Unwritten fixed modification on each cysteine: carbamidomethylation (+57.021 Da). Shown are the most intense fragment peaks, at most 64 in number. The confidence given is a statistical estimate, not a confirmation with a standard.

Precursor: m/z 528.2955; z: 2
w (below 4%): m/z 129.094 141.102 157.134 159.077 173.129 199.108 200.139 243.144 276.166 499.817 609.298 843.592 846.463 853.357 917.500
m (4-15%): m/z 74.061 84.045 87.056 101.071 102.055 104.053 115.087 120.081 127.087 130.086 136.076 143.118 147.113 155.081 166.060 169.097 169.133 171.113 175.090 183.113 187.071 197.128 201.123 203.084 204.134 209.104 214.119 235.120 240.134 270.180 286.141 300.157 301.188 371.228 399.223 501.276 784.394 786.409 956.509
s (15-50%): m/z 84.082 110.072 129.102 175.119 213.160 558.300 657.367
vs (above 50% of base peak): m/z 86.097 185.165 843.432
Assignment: VLGEVGPQTR (secure)
Mods: none | Chemical formula: C45H78N14O15 | Cleavages seen: 8 of 9 | Protein match: Arginine N-succinyltransferase (MXAN_6454, Q1CYE6) | Residues: 225-234 | Measured neutral mass: 1054.576 Da | Stretches of unproven order: P7-Q8
Fragment assignments: T immonium = 74.06, E-H2O immonium = 84.05, L/I immonium = 86.10, Q immonium = 101.07, E immonium = 102.06, GP-CO internal = 127.09, LG-CO internal = 143.12, GP internal = 155.08, GE-CO internal = 159.08, LG internal = 171.11, y1 = 175.12, a2 = 185.17, GE internal = 187.07, b2 = 213.16, b3 = 270.18, y2 = 276.17, GEV internal = 286.14, LGE internal = 300.16, a4 = 371.23, b4 = 399.22, y4 = 501.28, y5 = 558.30, y6 = 657.37, y7 = 786.41, y8 = 843.43, y9 = 956.51

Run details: The biological material was derived from Myxococcus xanthus DK 1622. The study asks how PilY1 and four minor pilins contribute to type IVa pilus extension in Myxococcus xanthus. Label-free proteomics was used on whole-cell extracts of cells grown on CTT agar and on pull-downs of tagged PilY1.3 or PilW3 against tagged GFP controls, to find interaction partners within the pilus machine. Experimental condition: strain: DK1622 derivative. Digestion enzyme: trypsin. What were the spectra measured on? Q Exactive.